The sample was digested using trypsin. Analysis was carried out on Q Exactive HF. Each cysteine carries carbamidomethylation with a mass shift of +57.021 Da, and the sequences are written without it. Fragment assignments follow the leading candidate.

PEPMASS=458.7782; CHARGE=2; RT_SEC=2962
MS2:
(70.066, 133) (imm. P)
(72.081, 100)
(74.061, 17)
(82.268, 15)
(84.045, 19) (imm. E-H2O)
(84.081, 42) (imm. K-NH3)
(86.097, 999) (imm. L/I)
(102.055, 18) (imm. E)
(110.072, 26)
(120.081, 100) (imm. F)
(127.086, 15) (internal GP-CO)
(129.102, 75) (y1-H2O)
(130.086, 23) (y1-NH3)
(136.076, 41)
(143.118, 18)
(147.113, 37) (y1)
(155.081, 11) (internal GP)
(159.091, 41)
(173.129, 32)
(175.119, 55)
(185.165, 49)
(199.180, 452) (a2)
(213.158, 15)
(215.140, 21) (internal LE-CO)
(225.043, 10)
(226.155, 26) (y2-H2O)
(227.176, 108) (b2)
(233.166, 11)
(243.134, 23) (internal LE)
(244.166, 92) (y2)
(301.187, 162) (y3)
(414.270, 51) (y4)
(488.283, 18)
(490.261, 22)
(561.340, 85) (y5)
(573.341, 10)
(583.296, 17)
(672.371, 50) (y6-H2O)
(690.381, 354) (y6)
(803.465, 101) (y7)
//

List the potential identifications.
LLEFIGPK [99%]